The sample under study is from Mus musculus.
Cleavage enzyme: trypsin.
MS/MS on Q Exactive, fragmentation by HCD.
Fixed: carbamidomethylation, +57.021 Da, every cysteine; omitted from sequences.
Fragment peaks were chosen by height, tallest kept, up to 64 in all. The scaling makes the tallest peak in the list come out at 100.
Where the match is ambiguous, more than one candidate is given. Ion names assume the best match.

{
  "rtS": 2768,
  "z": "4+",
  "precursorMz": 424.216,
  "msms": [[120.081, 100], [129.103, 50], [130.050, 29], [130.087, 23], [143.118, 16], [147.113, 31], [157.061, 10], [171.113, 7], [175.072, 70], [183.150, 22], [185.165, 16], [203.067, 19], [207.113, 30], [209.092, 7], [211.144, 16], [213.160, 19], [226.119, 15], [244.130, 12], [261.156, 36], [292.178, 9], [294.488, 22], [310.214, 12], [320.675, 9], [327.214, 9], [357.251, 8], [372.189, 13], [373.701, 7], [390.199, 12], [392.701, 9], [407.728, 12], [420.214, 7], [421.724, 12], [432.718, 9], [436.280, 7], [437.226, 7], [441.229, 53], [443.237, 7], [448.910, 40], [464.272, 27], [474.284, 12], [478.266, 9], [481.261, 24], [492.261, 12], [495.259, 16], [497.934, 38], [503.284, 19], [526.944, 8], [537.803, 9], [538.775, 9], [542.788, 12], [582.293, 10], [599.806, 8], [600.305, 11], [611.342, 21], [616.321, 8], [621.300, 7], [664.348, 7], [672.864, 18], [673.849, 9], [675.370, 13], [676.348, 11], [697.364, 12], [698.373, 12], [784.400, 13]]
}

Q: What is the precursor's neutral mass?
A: Subtract 1.00728 from the m/z and multiply the result by 4: 1692.835 Da.

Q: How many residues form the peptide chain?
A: Length: 15 residues.

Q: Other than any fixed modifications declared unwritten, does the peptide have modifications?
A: Negative.

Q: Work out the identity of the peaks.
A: 147.113 = y1+ | 261.156 = y2+ | 390.199 = y3+ | 503.284 = y4+ | 320.675 = y5++ | 697.364 = y6+ | 784.400 = y7+ | 392.701 = y7++ | 441.229 = y8++ | 294.488 = y8+++ | 672.864 = y12++ | 448.910 = y12+++ | 497.934 = y13+++ | 373.701 = y13++++ | 526.944 = y14+++ | 203.067 = b2+ | 676.348 = b6+ | 129.103 = y1-H2O+ | 130.087 = y1-NH3+ | 244.130 = y2-NH3+ | 372.189 = y3-H2O+ | 432.718 = y8-NH3++ | 664.348 = y12-NH3++ | 175.072 = a2+ | 143.118 = int GI-CO | 171.113 = int GI | 327.214 = int GIR | 464.272 = int GIRH | 474.284 = int FGIR | 492.261 = int PSGHL | 621.300 = int PSGHLE | 120.081 = imm(F)

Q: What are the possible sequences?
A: DSFGIRHPSGHLENK (99%)